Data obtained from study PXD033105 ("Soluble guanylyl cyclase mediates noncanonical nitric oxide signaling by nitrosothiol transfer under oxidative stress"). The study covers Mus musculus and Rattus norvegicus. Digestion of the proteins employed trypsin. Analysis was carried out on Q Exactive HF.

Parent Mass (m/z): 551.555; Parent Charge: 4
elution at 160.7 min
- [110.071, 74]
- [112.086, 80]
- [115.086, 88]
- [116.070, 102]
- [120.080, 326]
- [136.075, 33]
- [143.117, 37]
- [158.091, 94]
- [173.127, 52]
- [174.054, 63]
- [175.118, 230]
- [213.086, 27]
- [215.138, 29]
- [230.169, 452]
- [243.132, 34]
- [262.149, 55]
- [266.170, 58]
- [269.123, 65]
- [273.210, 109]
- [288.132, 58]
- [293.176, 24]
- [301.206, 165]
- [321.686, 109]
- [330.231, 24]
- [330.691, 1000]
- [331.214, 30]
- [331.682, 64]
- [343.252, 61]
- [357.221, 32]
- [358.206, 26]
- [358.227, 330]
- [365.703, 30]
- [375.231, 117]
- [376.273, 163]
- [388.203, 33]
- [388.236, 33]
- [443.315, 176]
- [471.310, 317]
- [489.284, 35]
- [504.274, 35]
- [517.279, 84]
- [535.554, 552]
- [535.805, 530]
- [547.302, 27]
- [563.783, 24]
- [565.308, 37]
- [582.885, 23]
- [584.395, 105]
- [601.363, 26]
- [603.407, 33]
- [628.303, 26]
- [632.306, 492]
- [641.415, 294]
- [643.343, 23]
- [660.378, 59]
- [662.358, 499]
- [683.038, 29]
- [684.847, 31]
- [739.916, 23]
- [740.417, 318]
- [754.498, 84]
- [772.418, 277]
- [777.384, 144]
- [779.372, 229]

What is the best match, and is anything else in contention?
[TMT6plex]-AGLLGLLEEM[Oxidation]RDERLSR
Posterior probability: 0.99
Not ruled out: none

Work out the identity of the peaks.
112.086 [imm. R-NH3], 158.091 [y1-NH3+], 175.118 [y1+], 215.138 [int LE-CO], 230.169 [whole tag], 243.132 [int LE], 262.149 [y2+], 266.170 [y4++], 273.210 [a1+], 301.206 [b1+], 321.686 [y5-H2O++], 330.231 [a2+], 330.691 [y5++], 357.221 [y3-H2O+], 358.206 [y3-NH3+], 358.227 [b2+], 375.231 [y3+], 388.203 [y6++], 443.315 [a3+], 471.310 [b3+], 535.554 [parent-CH4SO++++], 535.805 [parent-CH4SO++++ 13C], 547.302 [parent-NH3++++], 584.395 [b4+], 641.415 [b5+], 643.343 [y5-NH3+], 660.378 [y5+], 754.498 [b6+], 772.418 [b12++]

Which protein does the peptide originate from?
Myosin-6 (Myh6, Q02566, Mus musculus), residues 769 to 785 (other genes whose proteins hold it: 4).